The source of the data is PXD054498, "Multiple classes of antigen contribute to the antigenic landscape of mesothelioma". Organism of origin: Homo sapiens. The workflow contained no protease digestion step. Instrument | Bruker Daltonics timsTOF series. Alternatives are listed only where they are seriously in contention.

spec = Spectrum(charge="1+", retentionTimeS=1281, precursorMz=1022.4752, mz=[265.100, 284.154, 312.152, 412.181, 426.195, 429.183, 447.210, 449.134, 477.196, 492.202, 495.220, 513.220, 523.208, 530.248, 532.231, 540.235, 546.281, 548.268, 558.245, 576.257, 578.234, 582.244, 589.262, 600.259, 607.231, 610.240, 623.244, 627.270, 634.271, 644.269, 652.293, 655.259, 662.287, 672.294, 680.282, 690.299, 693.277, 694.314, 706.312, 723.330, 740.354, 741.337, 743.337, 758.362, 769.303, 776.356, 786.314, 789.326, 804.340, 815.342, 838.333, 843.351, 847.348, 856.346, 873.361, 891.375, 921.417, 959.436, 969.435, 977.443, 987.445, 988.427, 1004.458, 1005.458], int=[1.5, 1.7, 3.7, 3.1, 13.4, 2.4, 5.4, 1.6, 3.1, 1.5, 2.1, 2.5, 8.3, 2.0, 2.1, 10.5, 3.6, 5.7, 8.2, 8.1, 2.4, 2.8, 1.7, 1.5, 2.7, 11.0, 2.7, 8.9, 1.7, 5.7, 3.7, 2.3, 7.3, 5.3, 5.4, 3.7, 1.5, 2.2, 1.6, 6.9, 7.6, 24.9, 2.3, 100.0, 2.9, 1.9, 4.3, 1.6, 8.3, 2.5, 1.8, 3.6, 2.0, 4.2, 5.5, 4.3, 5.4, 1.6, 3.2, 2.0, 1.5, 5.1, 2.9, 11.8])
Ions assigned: y4 447.210, y5 546.281, y7 758.362, y8 921.417, b4 477.196, b5 576.257, b6 690.299, b7 804.340, b8 891.375, y7-H2O 740.354, y7-NH3 741.337, b5-H2O 558.245, b6-H2O 672.294, b8-H2O 873.361, a5 548.268, a7 776.356, parent-H2O 1004.458, internal-PDV 312.152, internal-PDVN 426.195, internal-PDVNN 540.235, internal-PDVNNS 627.270
Best candidate: TYPDVNNSI (confidence 99%)
Chemical formula: C44H67N11O17
Calculated monoisotopic mass: 1021.4716 Da
Error: -3.6 ppm
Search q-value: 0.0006
Source protein: Vacuolar protein sorting-associated protein 26A (VPS26A, O75436)
Location: 156-164
Taxon: Homo sapiens
Precursor neutral mass: 1021.468 Da
Order not fixed by the main ion series: P3-D4